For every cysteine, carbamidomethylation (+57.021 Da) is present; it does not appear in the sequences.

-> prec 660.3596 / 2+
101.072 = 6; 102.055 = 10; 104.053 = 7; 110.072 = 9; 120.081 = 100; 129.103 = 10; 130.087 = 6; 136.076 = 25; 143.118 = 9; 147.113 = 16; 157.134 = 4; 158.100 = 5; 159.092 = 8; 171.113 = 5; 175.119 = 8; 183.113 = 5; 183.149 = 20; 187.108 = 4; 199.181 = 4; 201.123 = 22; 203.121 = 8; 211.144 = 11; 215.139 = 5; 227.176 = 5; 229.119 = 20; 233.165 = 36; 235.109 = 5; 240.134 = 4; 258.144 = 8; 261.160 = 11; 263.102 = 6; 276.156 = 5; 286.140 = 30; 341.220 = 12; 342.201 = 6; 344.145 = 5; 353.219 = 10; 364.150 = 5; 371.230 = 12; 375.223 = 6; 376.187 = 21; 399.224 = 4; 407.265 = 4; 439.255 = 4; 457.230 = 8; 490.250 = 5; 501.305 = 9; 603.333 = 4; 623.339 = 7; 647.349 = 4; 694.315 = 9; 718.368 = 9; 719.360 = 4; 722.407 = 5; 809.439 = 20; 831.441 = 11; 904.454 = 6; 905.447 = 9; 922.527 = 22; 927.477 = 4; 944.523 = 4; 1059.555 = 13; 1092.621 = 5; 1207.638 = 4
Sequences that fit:
* LFDILDLDVEK (99%)
Molecular formula: C61H98N12O20
Calculated mass: 1318.7020 Da
Explained intensity: 43%
Bonds covered: 9 of 10
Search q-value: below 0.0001
Precursor neutral mass: 1318.705 Da
Residues the ladder does not order: L1-F2
Peak labels: 102.055: imm E, 120.081: imm F, 129.103: y1-H2O, 130.087: y1-NH3, 147.113: y1, 233.165: a2, 258.144: y2-H2O, 261.160: b2, 276.156: y2, 342.201: internal DIL, 344.145: internal DLD, 375.223: y3, 376.187: b3, 457.230: internal DILD, 490.250: y4, 603.333: y5, 718.368: y6, 831.441: y7, 927.477: b8-H2O, 944.523: y8, 1059.555: y9
Probably mixed in: LDGILSVTDFIK, 2+, precursor 660.88. Ions: 229.119: b2, 286.140: b3, 399.224: b4, 407.265: y3, 623.339: y5, 722.407: y6, 809.439: y7, 922.527: y8, 1092.621: y10

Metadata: The digesting enzyme was trypsin. Fragmented by HCD.